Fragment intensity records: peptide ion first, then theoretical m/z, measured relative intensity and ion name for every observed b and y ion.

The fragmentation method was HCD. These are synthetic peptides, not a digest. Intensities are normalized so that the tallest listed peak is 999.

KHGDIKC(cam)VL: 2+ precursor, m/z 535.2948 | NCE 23
132.102 10 y1
231.170 47 y2
266.161 105 b2
323.183 6 b3
391.201 45 y3
420.213 83 b7 2+
438.210 59 b4
469.747 660 b8 2+
471.247 999 y8 2+
519.296 35 y4
551.294 58 b5
632.380 53 y5
679.389 84 b6
747.407 14 y6
804.428 174 y7
839.419 28 b7
938.488 6 b8
941.487 188 y8

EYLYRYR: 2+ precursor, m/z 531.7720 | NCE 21
175.119 161 y1
293.113 95 b2
338.182 88 y2
385.719 53 y5 2+
406.197 31 b3
467.251 999 y6 2+
657.347 38 y4
725.362 44 b5
770.431 32 y5
888.425 82 b6

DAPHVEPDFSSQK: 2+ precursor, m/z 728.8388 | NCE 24
147.113 31 y1
187.071 9 b2
275.171 21 y2
284.124 15 b3
362.203 26 y3
421.183 130 b4
449.235 24 y4
504.725 7 b9 2+
520.251 170 b5
548.241 9 b10 2+
587.280 108 y10 2+
591.757 2 b11 2+
596.304 101 y5
635.807 999 y11 2+
649.294 154 b6
655.786 4 b12 2+
671.325 170 y12 2+
711.331 27 y6
746.347 5 b7
808.384 163 y7
861.374 51 b8
937.426 159 y8
1008.442 16 b9
1036.495 103 y9
1095.474 10 b10
1173.553 39 y10
1182.506 10 b11
1270.606 8 y11
1310.565 18 b12

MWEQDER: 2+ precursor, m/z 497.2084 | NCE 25
175.119 34 y1
304.162 210 y2
318.127 316 b2
419.188 60 y3
431.688 141 y6 2+
447.170 45 b3
547.247 217 y4
676.290 999 y5
690.255 25 b5
862.369 427 y6

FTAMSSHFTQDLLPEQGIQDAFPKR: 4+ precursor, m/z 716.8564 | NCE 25
175.119 27 y1
249.123 77 b2
320.160 10 b3
400.267 48 y3
462.577 253 y12 3+
500.272 17 y13 3+
516.285 15 y9 2+
547.335 8 y4
580.315 42 y10 2+
618.372 12 y5
627.266 207 b11 2+
644.836 27 y11 2+
683.808 89 b12 2+
693.362 999 y12 2+
733.399 13 y6
740.350 28 b13 2+
749.904 102 y13 2+
762.324 9 b7
805.408 45 y21 3+
806.446 13 y14 2+
849.088 71 y22 3+
861.458 46 y7
863.960 35 y15 2+
872.767 300 y23 3+
906.450 78 y24 3+
927.989 15 y16 2+
978.513 11 y17 2+
1031.563 14 y9
1253.526 49 b11
1366.610 54 b12
1385.717 37 y12
1479.694 53 b13

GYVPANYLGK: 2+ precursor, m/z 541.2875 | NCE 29
147.113 12 y1
204.134 29 y2
221.092 522 b2
317.218 34 y3
320.160 70 b3
381.711 505 y7 2+
431.245 57 y8 2+
480.282 25 y4
594.325 64 y5
665.362 88 y6
762.414 999 y7
861.483 60 y8

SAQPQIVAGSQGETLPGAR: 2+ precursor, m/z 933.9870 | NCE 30
175.119 82 y1
303.178 61 y3
400.230 669 y4
513.314 45 y5
614.362 113 y6
625.330 155 b6
724.399 61 b7
795.436 61 b8
800.426 146 y8
928.485 162 y9
1015.517 118 y10
1072.538 733 y11
1143.575 999 y12
1242.644 548 y13

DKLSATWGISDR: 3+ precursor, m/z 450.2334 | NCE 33
175.119 534 y1
244.129 42 b2
245.635 11 y4 2+
258.145 73 b5 2+
290.146 53 y2
357.213 57 b3
377.178 606 y3
430.219 15 b8 2+
444.245 60 b4
490.262 252 y4
515.282 100 b5
547.283 999 y5
616.330 125 b6
617.333 71 y11 2+
733.363 173 y6
834.410 12 y7
859.431 28 b8

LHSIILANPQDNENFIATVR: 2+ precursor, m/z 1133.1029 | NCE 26
175.119 81 y1
251.150 373 b2
274.187 35 y2
338.182 243 b3
375.235 97 y3
446.272 149 y4
451.266 277 b4
559.356 74 y5
564.350 476 b5
677.434 390 b6
702.349 16 y12 2+
706.425 47 y6
748.472 519 b7
820.468 60 y7
862.515 498 b8
949.510 24 y8
959.567 16 b9
1008.031 17 y18 2+
1063.553 166 y9
1076.561 62 y19 2+
1087.626 25 b10
1178.580 69 y10
1202.653 43 b11
1306.639 40 y11
1316.696 16 b12
1403.691 999 y12
1445.738 25 b13
1517.734 485 y13
1559.781 15 b14
1588.771 400 y14
1701.855 260 y15
1706.850 21 b15
1814.940 139 y16
1819.934 29 b16
1890.971 24 b17
1928.024 22 y17

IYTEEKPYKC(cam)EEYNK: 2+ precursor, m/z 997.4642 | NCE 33
147.113 143 y1
261.156 449 y2
277.155 391 b2
378.202 157 b3
424.219 178 y3
553.262 160 y4
842.335 236 y6
940.922 216 y14 2+
1230.546 999 y9
1358.641 149 y10
1717.774 151 y13

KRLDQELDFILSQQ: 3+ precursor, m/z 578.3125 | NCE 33
147.076 999 y1
257.161 12 b4 2+
275.135 65 y2
285.203 15 b2
321.190 10 b5 2+
362.167 58 y3
385.711 53 b6 2+
398.287 9 b3
442.253 79 b7 2+
475.251 16 y4
499.767 260 b8 2+
513.314 60 b4
573.301 503 b9 2+
629.843 379 b10 2+
641.373 30 b5
686.385 98 b11 2+
729.901 46 b12 2+
770.416 58 b6
793.930 15 b13 2+
883.500 41 b7
998.527 74 b8
1145.595 82 b9
1258.679 42 b10